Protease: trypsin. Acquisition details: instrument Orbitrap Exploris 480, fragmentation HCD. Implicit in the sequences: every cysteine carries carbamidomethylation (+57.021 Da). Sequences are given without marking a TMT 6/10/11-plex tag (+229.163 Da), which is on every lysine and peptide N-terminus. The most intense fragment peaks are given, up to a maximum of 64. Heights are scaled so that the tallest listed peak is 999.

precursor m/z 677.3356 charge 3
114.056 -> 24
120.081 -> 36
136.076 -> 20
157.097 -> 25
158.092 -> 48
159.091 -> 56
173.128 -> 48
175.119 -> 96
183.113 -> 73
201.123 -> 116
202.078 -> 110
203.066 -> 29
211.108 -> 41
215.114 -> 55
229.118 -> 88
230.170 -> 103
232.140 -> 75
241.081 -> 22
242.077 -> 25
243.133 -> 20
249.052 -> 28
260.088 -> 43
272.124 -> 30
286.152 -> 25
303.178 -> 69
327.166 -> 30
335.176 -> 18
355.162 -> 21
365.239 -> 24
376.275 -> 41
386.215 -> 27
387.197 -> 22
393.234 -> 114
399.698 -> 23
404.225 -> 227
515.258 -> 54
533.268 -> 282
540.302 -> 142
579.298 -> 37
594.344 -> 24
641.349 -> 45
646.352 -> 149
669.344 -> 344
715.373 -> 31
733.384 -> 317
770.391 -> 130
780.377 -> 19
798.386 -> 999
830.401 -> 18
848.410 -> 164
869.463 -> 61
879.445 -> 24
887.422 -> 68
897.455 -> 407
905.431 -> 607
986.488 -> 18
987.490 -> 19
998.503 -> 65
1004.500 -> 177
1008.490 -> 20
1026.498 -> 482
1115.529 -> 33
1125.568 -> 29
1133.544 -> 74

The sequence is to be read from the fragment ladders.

The 3+ precursor at m/z 677.3356 corresponds to a neutral mass of 2028.985 Da.

Starting from water plus a proton (19.018), the y series reads from the C-terminus:
y1 175.119: +156.101 = R
y2 232.140: +57.021 = G
y3 303.178: +71.038 = A
y4 404.225: +101.047 = T
y5 533.268: +129.043 = E
y6 646.352: +113.084 = L/I
y7 733.384: +87.032 = S
y8 848.410: +115.026 = D
y9 905.431: +57.021 = G
y10 1004.500: +99.069 = V
y11 1133.544: +129.044 = E
Difference between MH+ and the last y ion: 896.45 = a gap, not read here

b fragments, read from the N-terminus, starting with one proton (1.007):
b1 393.234: +392.227 = Y with the terminal +229.16
b2 540.302: +147.068 = F
b3 669.344: +129.042 = E
b4 798.386: +129.042 = E
b5 897.455: +99.069 = V
b6 1026.498: +129.043 = E
b7 1125.568: +99.070 = V

It matches YFEEVEVGDSLETAGR, which is 2028.984 Da by calculation. Note that the steps do not separate L from I.

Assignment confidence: 0.99
Peak identities: y1 175.12 | y2 232.14 | y3 303.18 | y4 404.23 | y5 533.27 | y6 646.35 | y7 733.38 | y8 848.41 | y9 905.43 | y10 1004.50 | y11 1133.54 | b1 393.23 | b2 540.30 | b3 669.34 | b4 798.39 | b5 897.46 | b6 1026.50 | b7 1125.57 | y1-NH3 158.09 | y2-NH3 215.11 | y3-NH3 286.15 | y4-H2O 386.22 | y4-NH3 387.20 | y5-H2O 515.26 | y7-H2O 715.37 | y8-H2O 830.40 | y9-H2O 887.42 | y10-H2O 986.49 | y11-H2O 1115.53 | b4-H2O 780.38 | b5-H2O 879.45 | b6-H2O 1008.49 | a1 365.24 | a3 641.35 | a4 770.39 | a5 869.46 | a6 998.50 | int. VG 157.10 | int. SL-CO 173.13 | int. SL-H2O 183.11 | int. SL 201.12 | int. DS 203.07 | int. EV-H2O 211.11 | int. EV 229.12 | int. GDS-H2O 242.08 | int. LE 243.13 | int. GDS 260.09 | int. VGD 272.12 | Imm-F 120.08 | Imm-Y 136.08 | whole tag 230.17 | y10-H2O isotope 987.49